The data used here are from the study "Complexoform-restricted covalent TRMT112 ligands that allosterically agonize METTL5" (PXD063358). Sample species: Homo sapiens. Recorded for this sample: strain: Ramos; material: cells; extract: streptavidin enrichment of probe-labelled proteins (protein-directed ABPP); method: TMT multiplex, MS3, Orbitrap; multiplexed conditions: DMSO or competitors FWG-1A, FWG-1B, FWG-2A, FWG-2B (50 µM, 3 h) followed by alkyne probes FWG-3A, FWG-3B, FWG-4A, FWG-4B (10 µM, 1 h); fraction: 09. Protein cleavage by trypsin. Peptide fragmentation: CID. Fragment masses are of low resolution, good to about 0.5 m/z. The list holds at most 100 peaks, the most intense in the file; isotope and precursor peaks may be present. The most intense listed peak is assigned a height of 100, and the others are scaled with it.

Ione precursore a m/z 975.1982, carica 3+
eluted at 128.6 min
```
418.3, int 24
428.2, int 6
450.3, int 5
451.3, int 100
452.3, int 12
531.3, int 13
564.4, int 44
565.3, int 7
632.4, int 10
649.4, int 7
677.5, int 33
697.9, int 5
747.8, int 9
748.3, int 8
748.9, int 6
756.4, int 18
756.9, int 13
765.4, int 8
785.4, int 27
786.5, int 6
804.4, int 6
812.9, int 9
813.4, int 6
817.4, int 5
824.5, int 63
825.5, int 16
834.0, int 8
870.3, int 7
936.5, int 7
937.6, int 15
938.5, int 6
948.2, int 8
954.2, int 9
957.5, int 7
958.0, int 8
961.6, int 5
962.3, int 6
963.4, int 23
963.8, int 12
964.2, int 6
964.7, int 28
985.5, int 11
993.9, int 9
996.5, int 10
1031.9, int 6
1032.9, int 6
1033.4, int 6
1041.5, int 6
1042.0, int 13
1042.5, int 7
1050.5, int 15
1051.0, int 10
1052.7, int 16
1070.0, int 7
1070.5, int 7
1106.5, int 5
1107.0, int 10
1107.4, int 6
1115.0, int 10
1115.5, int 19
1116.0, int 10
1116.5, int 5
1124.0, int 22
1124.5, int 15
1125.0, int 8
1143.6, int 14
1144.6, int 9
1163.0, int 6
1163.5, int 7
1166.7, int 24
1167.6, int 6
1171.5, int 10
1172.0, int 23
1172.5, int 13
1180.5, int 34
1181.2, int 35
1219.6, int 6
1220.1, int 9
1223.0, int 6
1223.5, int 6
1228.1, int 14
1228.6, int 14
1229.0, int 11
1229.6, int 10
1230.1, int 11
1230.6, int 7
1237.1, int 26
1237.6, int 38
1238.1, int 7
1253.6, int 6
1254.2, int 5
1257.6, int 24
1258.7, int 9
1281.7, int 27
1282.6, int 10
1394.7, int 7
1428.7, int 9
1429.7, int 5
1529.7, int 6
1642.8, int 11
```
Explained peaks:
b1: 418.3
y1: 451.3
y1 M+1: 452.3
b2: 531.3
y2: 564.4
y2 M+1: 565.3
b3: 632.4
y3: 677.5
y9 2+: 697.9
y10 2+: 748.3
b11-H2O 2+: 756.4
b11 2+: 765.4
b4: 785.4
b4 M+1: 786.5
b12-H2O 2+: 812.9
y4: 824.5
y4 M+1: 825.5
y12 2+: 834.0
b14 2+: 936.5
y5: 937.6
y5 M+1: 938.5
y14 2+: 964.7
b15-NH3 2+ or b15-H2O 2+: 985.5
b15 2+: 993.9
b6: 996.5
b16-H2O 2+: 1041.5
b16 2+: 1050.5
y6: 1052.7
y16 2+: 1070.0
b17 2+: 1124.0
b7: 1143.6
b7 M+1: 1144.6
y7: 1166.7
y7 M+1: 1167.6
b18-NH3 2+ or b18-H2O 2+: 1172.0
b18 2+: 1180.5
b19-H2O 2+: 1228.1
b19 2+: 1237.6
y19 2+: 1253.6
b8: 1257.6
b8 M+1: 1258.7
y8: 1281.7
y8 M+1: 1282.6
y9: 1394.7
b10: 1428.7
b10 M+1: 1429.7
b11: 1529.7
b12: 1642.8
Peptide call: [TMTpro]-IITH[Oxidation]PNFNGNTLDNDIM[Oxidation]LIK[TMTpro], fair
Neutral mass: 2922.573 Da